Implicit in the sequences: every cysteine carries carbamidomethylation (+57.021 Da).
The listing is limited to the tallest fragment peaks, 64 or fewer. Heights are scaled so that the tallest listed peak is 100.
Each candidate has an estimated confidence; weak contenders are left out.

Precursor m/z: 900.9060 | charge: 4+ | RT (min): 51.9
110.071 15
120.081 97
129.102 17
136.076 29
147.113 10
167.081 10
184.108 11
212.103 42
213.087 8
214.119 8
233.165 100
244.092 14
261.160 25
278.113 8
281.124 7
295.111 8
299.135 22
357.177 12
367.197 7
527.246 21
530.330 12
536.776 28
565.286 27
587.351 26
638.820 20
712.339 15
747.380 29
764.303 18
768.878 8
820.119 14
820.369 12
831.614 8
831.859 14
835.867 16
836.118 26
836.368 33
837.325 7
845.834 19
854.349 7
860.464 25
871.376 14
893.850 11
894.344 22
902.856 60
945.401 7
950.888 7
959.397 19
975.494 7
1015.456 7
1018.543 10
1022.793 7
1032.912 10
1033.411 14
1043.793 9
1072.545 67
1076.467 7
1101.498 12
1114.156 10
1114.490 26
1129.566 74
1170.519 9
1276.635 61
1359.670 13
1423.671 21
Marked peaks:
ion	m/z
y1	147.113
y5	530.330
y6	587.351
y7	747.380
y8	860.464
y9	975.494
y10	1072.545
y10(2+)	536.776
y11	1129.566
y11(2+)	565.286
y12	1276.635
y12(2+)	638.820
y13	1423.671
y13(2+)	712.339
y14(2+)	768.878
y20(2+)	1101.498
y28(3+)	1043.793
y30(3+)	1114.156
y30(4+)	835.867
b2	261.160
y1-18	129.102
y13-64	1359.670
a2	233.165
internal-PN-28	184.108
internal-PN	212.103
internal-PD	213.087
internal-DQ	244.092
internal-YN	278.113
internal-PNS-18	281.124
internal-M[Oxidation]F	295.111
internal-PNS	299.135
internal-LDQ	357.177
internal-PNSLD	527.246
H immonium	110.071
F immonium	120.081
Y immonium	136.076
y30(4+) iso1	836.118
y30(4+) iso2	836.368
y30(3+) iso1	1114.490
Proposed peptide: LFPNSLDQTDMHGDSEYNIM[Oxidation]FGPDICGPGTKK (90%)
PTMs: oxidation on M20
Formula: C155H234N40O53S3
Calculated mass: 3599.6007 Da
Share of listed intensity explained: 75%
Species: Homo sapiens
Order not fixed by the main ion series: L1-F2, P3-N4, S5-H12, G13-N18, P28-K31

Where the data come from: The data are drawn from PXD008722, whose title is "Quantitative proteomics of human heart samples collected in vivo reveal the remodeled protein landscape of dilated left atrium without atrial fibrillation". The analysed material came from Homo sapiens. Sample conditions: material: right atrium biopsy; clinical group: mitral valve regurgitation; fraction: 10. For digestion, trypsin was used. Run on Q Exactive, fragmented with HCD.